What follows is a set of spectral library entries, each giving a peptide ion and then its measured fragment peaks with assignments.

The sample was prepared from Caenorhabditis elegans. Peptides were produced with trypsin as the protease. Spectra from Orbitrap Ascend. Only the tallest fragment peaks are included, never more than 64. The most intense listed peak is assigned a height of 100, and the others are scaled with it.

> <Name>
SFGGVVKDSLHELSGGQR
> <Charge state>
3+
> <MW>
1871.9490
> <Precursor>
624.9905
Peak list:
110.071, 23 [immonium H] | 120.081, 29 [immonium F] | 129.102, 14 | 136.076, 12 | 143.481, 17 |
175.119, 12 [y1] | 183.149, 26 | 189.087, 8 | 199.180, 17 | 207.113, 89 [a2] |
211.144, 27 | 214.119, 8 [internal GGV] | 217.082, 12 | 227.175, 8 | 235.108, 15 [b2] |
248.160, 13 | 310.212, 15 | 346.124, 11 | 349.151, 7 [b4] | 356.156, 15 |
417.220, 14 [y4] | 420.224, 9 | 442.222, 27 [y8^2+] | 451.196, 8 | 503.224, 14 |
504.255, 32 [y5] | 511.770, 76 | 542.283, 9 [y10^2+] | 546.957, 36 [y16^3+] | 564.296, 16 [b11^2+] |
595.981, 15 [y17^3+] | 596.315, 20 [y17^3+ 13C] | 599.794, 9 [y11^2+] | 614.259, 21 | 617.337, 47 [y6] |
618.985, 9 [prec-H2O^3+] | 619.322, 13 [prec-H2O^3+ 13C] | 628.817, 26 [b12^2+] | 630.345, 38 | 663.841, 30 [y12^2+] |
685.366, 10 [b13^2+] | 707.906, 16 | 708.409, 17 | 713.317, 11 | 713.389, 37 |
713.876, 32 | 746.379, 53 [y7] | 748.395, 14 | 751.921, 10 | 752.427, 11 |
762.914, 10 [y14^2+] | 764.949, 8 | 791.414, 14 [y15^2+] | 812.396, 42 | 819.931, 100 [y16^2+] |
828.968, 13 | 829.474, 14 | 883.440, 16 [y8] | 925.483, 8 | 990.525, 17 [b10] |
1022.529, 30 | 1083.554, 12 [y10] | 1198.580, 16 [y11] | 1326.682, 7 [y12]
How sure: 99%

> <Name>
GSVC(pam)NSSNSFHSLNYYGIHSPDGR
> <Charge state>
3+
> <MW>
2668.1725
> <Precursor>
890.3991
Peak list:
110.071, 14 [immonium H] | 129.838, 8 | 143.480, 31 | 147.058, 33 | 226.119, 30 [b3-H2O] |
232.140, 78 [y2] | 289.098, 8 [internal C(pam)N] | 313.150, 9 | 334.660, 24 [y6^2+] | 355.070, 14 |
359.028, 16 | 418.176, 8 [b4] | 419.712, 7 [y8^2+] | 430.090, 7 | 444.219, 35 [y4] |
501.244, 15 [y9^2+] | 531.250, 49 [y5] | 610.786, 7 | 639.799, 12 [y11^2+] | 667.332, 8 |
668.311, 54 [y6] | 739.856, 10 [y13^2+] | 740.352, 21 | 798.009, 10 | 803.686, 21 |
808.383, 35 [y14^2+] | 809.359, 70 [y21^3+] | 838.417, 44 [y8] | 842.377, 33 [y22^3+] | 871.381, 15 |
878.721, 10 | 879.051, 23 | 881.913, 15 [y15^2+] | 884.391, 51 [prec-H2O^3+] | 884.725, 100 [prec-NH3^3+] |
922.889, 7 | 925.435, 25 [y16^2+] | 948.409, 7 | 982.456, 37 [y17^2+] | 1001.479, 25 [y9] |
1016.967, 9 [y18-H2O^2+] | 1025.968, 48 [y18^2+] | 1060.975, 22 [b19-H2O^2+] | 1069.493, 38 [y19^2+] | 1069.983, 85 [b19^2+] |
1113.478, 9 [b20^2+] | 1114.489, 12 | 1117.500, 12 [y20-H2O^2+] | 1117.995, 21 [y20-NH3^2+] | 1123.485, 8 |
1126.509, 89 [y20^2+] | 1164.542, 24 [y10] | 1192.485, 8 | 1204.527, 12 [y21-H2O^2+] | 1205.026, 31 [y21-NH3^2+] |
1206.009, 12 | 1211.512, 11 | 1213.530, 90 [y21^2+] | 1219.526, 36 [b22^2+] | 1263.569, 11 |
1278.575, 28 [y11] | 1391.598, 9 [b13] | 1478.706, 23 [y13] | 1615.754, 8 [y14]
How sure: 90%

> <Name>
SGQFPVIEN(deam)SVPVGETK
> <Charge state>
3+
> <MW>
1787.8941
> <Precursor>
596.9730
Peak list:
101.071, 11 [immonium Q] | 102.055, 14 [immonium E] | 120.081, 17 [immonium F] | 129.102, 10 [y1-H2O] | 136.076, 19 |
143.479, 11 | 148.061, 8 | 155.082, 8 | 169.134, 10 | 171.077, 8 |
175.119, 9 | 181.098, 8 | 183.149, 13 | 197.128, 13 | 199.180, 10 |
211.144, 10 | 233.128, 14 | 243.134, 8 | 273.120, 19 [b3] | 295.159, 13 |
310.213, 8 [internal PVI] | 315.676, 35 [y6^2+] | 357.067, 11 | 420.188, 15 [b4] | 423.992, 8 |
424.241, 10 | 434.225, 11 [y4] | 483.757, 38 | 488.235, 9 | 520.640, 12 |
520.841, 11 | 521.042, 8 | 564.987, 12 | 589.309, 44 | 616.309, 21 [b6] |
630.345, 100 [y6] | 641.307, 12 | 645.334, 11 | 646.299, 10 | 650.298, 27 |
650.548, 57 | 650.799, 35 | 679.069, 8 | 685.369, 15 [y13^2+] | 697.360, 11 |
718.351, 13 | 729.398, 19 [b7] | 737.341, 10 | 756.373, 18 | 762.352, 39 |
780.356, 12 | 808.396, 12 | 831.434, 10 | 834.708, 13 | 876.486, 12 |
883.413, 8 | 883.919, 11 | 902.477, 14 | 931.473, 38 [y9] | 966.501, 15 |
968.953, 9 | 1042.490, 11 [b10-H2O] | 1060.514, 25 | 1173.598, 9 [y11]
How sure: 98%